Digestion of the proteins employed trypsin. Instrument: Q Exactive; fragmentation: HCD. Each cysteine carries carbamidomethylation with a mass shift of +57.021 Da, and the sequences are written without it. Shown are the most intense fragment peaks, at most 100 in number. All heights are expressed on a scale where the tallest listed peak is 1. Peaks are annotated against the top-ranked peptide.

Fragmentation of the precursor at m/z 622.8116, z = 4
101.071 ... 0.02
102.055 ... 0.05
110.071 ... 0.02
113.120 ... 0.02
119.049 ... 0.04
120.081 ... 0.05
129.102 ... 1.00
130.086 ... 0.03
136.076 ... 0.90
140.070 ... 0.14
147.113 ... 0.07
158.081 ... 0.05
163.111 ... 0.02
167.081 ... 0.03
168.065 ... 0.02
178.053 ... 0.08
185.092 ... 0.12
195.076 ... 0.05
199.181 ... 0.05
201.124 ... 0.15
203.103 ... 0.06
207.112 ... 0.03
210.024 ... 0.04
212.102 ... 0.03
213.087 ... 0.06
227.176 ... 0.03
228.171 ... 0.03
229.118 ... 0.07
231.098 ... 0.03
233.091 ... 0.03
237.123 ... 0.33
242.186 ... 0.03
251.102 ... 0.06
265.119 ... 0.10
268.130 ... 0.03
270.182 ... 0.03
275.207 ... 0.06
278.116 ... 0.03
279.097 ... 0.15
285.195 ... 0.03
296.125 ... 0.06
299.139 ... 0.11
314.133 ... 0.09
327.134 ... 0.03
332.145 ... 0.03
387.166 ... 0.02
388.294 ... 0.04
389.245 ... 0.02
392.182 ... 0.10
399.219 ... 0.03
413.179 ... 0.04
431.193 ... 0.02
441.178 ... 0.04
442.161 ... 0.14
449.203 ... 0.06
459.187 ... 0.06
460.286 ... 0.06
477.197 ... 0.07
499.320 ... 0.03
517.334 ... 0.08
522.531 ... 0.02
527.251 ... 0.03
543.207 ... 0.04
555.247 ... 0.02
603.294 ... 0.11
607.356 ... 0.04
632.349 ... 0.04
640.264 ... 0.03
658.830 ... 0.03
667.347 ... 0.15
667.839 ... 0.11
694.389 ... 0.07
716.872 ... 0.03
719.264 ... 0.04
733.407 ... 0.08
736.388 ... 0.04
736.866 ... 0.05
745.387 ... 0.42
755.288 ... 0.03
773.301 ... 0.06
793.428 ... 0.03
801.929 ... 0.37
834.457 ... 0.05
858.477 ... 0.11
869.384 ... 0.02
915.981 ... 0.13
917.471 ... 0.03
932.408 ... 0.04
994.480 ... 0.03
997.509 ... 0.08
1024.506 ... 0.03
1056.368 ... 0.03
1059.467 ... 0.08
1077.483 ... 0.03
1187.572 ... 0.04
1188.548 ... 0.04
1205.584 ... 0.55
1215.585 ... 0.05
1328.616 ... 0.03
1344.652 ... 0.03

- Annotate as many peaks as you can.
  147.113 y1 +K, 275.207 y2 +K, 388.294 y3 +L, 517.334 y4 +E, 733.407 y6 +TD, 834.457 y7 +T, 994.480 y8 +C, 1205.584 y10 +PN, 603.294 y10 2+, 667.347 y11 2+ +K, 716.872 y12 2+ +V, 745.387 y13 2+ +G, 801.929 y14 2+ +L, 858.477 y15 2+ +I, 915.981 y16 2+ +D, 997.509 y17 2+ +Y, 231.098 b2 +ET, 332.145 b3 +T, 773.301 b6 +YYD, 129.102 y1-H2O, 130.086 y1-NH3, 499.320 y4-H2O, 1187.572 y10-H2O, 1188.548 y10-NH3, 658.830 y11-NH3 2+, 736.388 y13-H2O 2+, 736.866 y13-NH3 2+, 793.428 y14-NH3 2+, 213.087 b2-H2O, 314.133 b3-H2O, 477.197 b4-H2O, 640.264 b5-H2O, 755.288 b6-H2O, 102.055 a1, 203.103 a2, 199.181 int IL-CO, 201.124 int DI-CO, 212.102 int PN, 227.176 int IL, 228.171 int VK, 229.118 int DI, 237.123 int TY-CO, 242.186 int LK, 251.102 int YD-CO, 265.119 int TY, 270.182 int LGV, 279.097 int YD, 299.139 int YY-CO, 327.134 int YY, 392.182 int YDI, 442.161 int YYD, 543.207 int TYYD, 555.247 int YYDI, 136.076 immonium Y

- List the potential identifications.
  * ETTYYDILGVKPNCTTDELKK - 0.99

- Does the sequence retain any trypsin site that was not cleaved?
  Cleavage did not occur after K20; the total is 1.

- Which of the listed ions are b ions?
  b2, b3 and b6.

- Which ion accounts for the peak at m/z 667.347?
  m/z 667.347 corresponds to y11 2+, i.e. the last 11 residues (KPNCTTDELKK), charge 2+.

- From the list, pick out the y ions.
  y1, y2, y3, y4, y6, y7, y8, y10, y11, y12, y13, y14, y15, y16 and y17.